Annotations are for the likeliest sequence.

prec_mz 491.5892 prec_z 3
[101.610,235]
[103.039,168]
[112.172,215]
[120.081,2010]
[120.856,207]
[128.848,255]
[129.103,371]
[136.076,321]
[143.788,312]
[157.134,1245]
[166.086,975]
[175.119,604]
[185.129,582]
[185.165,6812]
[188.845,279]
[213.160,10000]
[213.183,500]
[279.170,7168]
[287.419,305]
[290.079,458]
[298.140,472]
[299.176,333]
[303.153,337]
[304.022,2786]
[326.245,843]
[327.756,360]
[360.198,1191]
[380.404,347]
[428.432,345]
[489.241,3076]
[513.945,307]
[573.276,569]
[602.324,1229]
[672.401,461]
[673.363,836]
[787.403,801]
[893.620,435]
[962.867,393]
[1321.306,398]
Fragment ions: y1 +R 175.12 | y3 +NA 360.20 | y4 +E 489.24 | y5 +L 602.32 | y6 +A 673.36 | y7 +N 787.40 | b2 +AI 185.13 | b5 +EC[+57.0215]V 573.28 | a2 157.13
Peptide matches:
* AIEC[+57.0215]VLNALENAR	0.99
Formula: C61H105N19O21S
Theoretical neutral mass: 1471.7453 Da
Error: +0.3 ppm
Bonds covered: 8 of 12

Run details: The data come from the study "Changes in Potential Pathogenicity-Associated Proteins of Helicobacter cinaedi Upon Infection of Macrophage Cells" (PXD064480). organism=Helicobacter cinaedi CCUG 18818 = ATCC BAA-847. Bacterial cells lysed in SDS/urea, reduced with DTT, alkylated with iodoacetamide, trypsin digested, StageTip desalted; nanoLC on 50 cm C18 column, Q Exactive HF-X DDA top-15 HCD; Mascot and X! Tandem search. Conditions of this sample: strain: ATCC BAA-847. Protease used: trypsin.